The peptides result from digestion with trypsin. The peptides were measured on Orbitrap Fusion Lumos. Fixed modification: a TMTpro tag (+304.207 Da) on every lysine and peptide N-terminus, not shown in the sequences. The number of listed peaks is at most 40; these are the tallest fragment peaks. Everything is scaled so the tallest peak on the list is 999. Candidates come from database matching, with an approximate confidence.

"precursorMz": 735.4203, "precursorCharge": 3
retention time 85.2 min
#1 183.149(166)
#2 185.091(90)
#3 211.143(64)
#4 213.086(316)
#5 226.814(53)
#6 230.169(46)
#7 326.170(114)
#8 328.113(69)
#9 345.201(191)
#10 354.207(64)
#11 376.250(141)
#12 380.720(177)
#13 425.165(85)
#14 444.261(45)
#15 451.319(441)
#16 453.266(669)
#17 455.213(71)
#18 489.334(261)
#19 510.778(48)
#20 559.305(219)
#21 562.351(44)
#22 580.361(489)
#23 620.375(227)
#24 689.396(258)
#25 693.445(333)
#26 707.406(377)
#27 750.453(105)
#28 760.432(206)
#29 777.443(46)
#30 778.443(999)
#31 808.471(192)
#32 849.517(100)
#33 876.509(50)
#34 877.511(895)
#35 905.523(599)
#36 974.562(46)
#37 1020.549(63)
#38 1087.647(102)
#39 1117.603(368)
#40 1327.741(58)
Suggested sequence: ALMSAVPIPDPDLEK
How sure: 0.99
Precursor mass error: -1.3 ppm | Share of listed intensity explained: 93% | Bonds covered: 14 of 14 | Residues whose order the peaks leave open: none
Fragment assignments: 183.149 -> PI-28 internal; 185.091 -> PD-28 internal; 211.143 -> PI internal; 213.086 -> PD internal; 326.170 -> IPD internal; 328.113 -> DPD internal; 376.250 -> b1; 425.165 -> PDPD internal; 444.261 -> y5-18^2+; 451.319 -> y1; 453.266 -> y5^2+; 455.213 -> PDLE internal; 489.334 -> b2; 510.778 -> y6^2+; 559.305 -> y7^2+; 562.351 -> y2-18; 580.361 -> y2; 620.375 -> b3; 689.396 -> b4-18; 693.445 -> y3; 707.406 -> b4; 750.453 -> a5; 760.432 -> b5-18; 778.443 -> b5; 808.471 -> y4; 849.517 -> a6; 877.511 -> b6; 905.523 -> y5; 974.562 -> b7; 1020.549 -> y6; 1087.647 -> b8; 1117.603 -> y7; 1327.741 -> y9